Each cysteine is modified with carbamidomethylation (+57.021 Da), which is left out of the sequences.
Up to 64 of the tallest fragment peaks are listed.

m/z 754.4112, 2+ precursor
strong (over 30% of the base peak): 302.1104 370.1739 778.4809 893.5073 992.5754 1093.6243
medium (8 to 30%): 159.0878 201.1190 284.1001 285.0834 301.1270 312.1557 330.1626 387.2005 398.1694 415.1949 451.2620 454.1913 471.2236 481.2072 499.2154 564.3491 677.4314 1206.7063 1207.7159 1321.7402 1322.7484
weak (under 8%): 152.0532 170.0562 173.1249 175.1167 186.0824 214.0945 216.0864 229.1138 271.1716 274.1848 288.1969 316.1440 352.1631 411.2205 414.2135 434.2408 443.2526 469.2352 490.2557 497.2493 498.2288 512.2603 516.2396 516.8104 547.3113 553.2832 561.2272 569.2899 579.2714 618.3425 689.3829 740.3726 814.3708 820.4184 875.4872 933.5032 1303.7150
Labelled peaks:
m/z 175.1167: y(1)
m/z 271.1716: y(2)-NH3
m/z 284.1001: b(2)-H2O
m/z 285.0834: b(2)-NH3
m/z 302.1104: b(2)
m/z 312.1557: internal-N[+0.9840]LT-H2O
m/z 330.1626: internal-N[+0.9840]LT
m/z 387.2005: a(3)
m/z 398.1694: b(3)-NH3
m/z 415.1949: b(3)
m/z 434.2408: y(3)-NH3
m/z 451.2620: y(3)
m/z 498.2288: b(4)-H2O
m/z 499.2154: b(4)-NH3
m/z 516.2396: b(4)
m/z 547.3113: y(9)++
m/z 564.3491: y(4)
m/z 677.4314: y(5)
m/z 778.4809: y(6)
m/z 814.3708: b(7)-NH3
m/z 875.4872: y(7)-H2O
m/z 893.5073: y(7)
m/z 992.5754: y(8)
m/z 1093.6243: y(9)
m/z 1206.7063: y(10)
m/z 1303.7150: y(11)-H2O
m/z 1321.7402: y(11)
m/z 1322.7484: y(11) M+1
First choice: WN[+0.9840]LTVDTLLYLR
Probability correct: 0.99
PTMs: deamidation on N2
Calculated mass: 1506.8082 Da
Bond coverage: 10 of 11
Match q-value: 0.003
Organism: Pseudomonas phage
Stretches of unproven order: Y10-L11

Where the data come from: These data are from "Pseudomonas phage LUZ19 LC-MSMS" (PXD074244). The analysed material came from Pseudomonas phage LUZ19. The protease here was trypsin. The measurements were made on impact II.